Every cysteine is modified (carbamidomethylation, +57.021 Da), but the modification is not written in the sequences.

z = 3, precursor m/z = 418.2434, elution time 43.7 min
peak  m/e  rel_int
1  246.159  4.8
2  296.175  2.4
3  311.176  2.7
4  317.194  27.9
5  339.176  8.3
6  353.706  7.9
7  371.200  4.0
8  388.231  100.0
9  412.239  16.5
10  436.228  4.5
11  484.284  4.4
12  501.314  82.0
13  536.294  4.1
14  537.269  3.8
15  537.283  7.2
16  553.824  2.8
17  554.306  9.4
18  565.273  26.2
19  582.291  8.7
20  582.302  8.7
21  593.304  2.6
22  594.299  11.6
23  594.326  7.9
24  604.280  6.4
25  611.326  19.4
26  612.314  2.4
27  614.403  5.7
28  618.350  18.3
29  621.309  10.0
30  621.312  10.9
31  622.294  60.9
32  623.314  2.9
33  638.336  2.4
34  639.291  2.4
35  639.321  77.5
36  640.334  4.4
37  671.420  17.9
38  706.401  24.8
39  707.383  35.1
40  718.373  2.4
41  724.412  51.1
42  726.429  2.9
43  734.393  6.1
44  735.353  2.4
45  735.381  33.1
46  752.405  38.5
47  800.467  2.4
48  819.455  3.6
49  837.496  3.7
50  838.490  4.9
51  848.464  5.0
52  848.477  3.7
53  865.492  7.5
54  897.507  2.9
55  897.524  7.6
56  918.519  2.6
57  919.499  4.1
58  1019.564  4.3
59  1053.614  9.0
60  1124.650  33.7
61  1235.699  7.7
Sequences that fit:
1. QARPEGILAAAR (confidence 99%)
Modified residues: none
Molecular formula: C53H93N19O16
Calculated mass: 1251.7048 Da
Mass error: +2.9 ppm
Intensity explained: 77%
Bond coverage: 10 of 11
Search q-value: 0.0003
Neutral mass: 1251.708 Da
Stretches of unproven order: A11-R12
Peak identities: y4 at 388.231; y5 at 501.314; b6 at 639.321; b6-17 at 622.294; a7 at 724.412; b7 at 752.405; y11 at 1124.650; b7-17 at 735.381; y3 at 317.194; b5-17 at 565.273; a6 at 611.326; y7 at 671.420; parent-18^3+ at 412.239; b6-18 at 621.312; a5 at 554.306; y10 at 1053.614; b5 at 582.302; b3-17 at 339.176; b8 at 865.492; b7-18 at 734.393; y6 at 614.403; b8-17 at 848.464; y2 at 246.159; b4-17 at 436.228; y5-17 at 484.284; b9-17 at 919.499; y4-17 at 371.200; a8 at 837.496; y9 at 897.507; y11-18^2+ at 553.824; b9-18 at 918.519; y8 at 800.467

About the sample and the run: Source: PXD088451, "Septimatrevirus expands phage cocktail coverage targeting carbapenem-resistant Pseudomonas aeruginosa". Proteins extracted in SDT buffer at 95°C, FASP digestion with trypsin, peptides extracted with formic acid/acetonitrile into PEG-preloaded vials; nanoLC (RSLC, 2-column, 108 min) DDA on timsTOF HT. Peptides were produced with trypsin as the protease. What were the spectra measured on? timsTOF HT.